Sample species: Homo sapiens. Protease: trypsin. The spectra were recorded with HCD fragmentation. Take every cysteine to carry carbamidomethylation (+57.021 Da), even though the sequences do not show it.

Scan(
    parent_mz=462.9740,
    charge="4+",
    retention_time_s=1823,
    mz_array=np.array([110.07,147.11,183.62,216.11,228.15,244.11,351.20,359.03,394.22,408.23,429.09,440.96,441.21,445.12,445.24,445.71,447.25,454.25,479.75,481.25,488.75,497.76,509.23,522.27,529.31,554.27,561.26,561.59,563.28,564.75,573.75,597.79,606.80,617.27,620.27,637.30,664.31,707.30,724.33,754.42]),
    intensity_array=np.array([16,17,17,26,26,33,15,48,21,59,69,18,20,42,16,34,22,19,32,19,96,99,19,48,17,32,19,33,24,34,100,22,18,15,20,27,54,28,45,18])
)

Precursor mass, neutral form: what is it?
1847.867 Da, i.e. (m/z − 1.00728) × 4.

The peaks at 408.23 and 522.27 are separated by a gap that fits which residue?
The match is asparagine (N): gap 114.04, residue mass 114.04.

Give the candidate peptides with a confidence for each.
RAPSSVAHTSMSDNGGFK - high

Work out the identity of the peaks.
110.07 Imm-H | 147.11 y1 | 228.15 b2 | 351.20 y3 | 394.22 b4-H2O | 408.23 y4 | 445.24 b9-H2O++ | 454.25 b9++ | 481.25 b5-H2O | 488.75 b10-H2O++ | 497.76 b10++ | 522.27 y5 | 554.27 b11-H2O++ | 563.28 b11++ | 597.79 b12-H2O++ | 606.80 b12++ | 617.27 y12-H2O++ | 620.27 y6-NH3 | 637.30 y6 | 664.31 b13++ | 707.30 y7-NH3 | 724.33 y7

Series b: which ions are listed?
b2, b9, b10, b11, b12 and b13.

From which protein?
U5 small nuclear ribonucleoprotein TSSC4 (TSSC4, Q9Y5U2), residues 106 to 123.